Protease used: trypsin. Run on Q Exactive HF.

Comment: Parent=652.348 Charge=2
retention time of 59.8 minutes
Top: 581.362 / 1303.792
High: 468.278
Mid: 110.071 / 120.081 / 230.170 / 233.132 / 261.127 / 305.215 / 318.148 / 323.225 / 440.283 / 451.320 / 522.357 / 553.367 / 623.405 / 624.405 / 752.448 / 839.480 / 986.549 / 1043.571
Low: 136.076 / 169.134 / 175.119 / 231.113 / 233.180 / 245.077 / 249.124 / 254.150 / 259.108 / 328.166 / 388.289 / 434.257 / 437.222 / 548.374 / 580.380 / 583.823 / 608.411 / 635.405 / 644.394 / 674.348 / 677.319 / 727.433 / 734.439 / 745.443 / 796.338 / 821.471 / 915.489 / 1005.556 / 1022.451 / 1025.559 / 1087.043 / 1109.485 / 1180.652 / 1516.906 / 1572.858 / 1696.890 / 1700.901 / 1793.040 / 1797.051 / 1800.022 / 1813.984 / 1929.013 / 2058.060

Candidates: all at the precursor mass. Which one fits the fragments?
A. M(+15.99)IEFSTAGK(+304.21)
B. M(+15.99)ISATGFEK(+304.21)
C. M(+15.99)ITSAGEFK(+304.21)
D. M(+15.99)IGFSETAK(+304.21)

M(+15.99)IGFSETAK(+304.21), candidate D. The b and y ion matches total 3 for A, 4 for B, 4 for C and 9 for D.

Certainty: very high, 99%
Annotation:
F immonium 120.081
a(2)+ 233.132
b(3)-CH4SO+ 254.150
b(2)+ 261.127
whole tag 305.215
b(3)+ 318.148
y(1)+ 451.320
y(2)+ 522.357
y(3)+ 623.405
y(4)-H2O+ 734.439
y(4)+ 752.448
y(5)-H2O+ 821.471
y(5)+ 839.480
y(6)+ 986.549
y(7)-H2O+ 1025.559
y(7)+ 1043.571